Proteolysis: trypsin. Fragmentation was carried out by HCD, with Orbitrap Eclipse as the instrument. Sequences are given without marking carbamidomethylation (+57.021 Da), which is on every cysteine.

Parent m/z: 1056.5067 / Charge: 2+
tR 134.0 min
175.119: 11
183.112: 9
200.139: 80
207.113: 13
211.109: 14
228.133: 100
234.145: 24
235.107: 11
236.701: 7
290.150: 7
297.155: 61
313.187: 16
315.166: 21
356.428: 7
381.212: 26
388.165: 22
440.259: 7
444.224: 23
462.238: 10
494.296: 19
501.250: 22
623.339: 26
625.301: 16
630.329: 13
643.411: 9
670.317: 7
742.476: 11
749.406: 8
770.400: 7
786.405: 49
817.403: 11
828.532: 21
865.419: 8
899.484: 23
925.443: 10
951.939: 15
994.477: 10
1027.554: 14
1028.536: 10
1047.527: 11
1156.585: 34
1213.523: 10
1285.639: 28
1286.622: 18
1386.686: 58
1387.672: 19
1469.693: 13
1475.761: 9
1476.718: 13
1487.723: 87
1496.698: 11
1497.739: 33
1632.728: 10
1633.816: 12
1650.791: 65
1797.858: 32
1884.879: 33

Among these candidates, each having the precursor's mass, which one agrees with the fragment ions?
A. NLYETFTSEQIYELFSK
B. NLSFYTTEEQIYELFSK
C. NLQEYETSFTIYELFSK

NLSFYTTEEQIYELFSK, labeled B. The b and y ions that match come to 11 for A, 19 for B and 9 for C.

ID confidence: very strong, 99%
Peak labels:
234.145	y2
381.212	y3
494.296	y4
623.339	y5
786.405	y6
899.484	y7
1027.554	y8
1156.585	y9
1285.639	y10
1386.686	y11
1487.723	y12
1650.791	y13
1797.858	y14
1884.879	y15
228.133	b2
315.166	b3
462.238	b4
625.301	b5
1213.523	b10
1469.693	y12-H2O
211.109	b2-NH3
297.155	b3-H2O
444.224	b4-H2O
200.139	a2
207.113	int(SF-CO)
235.107	int(SF)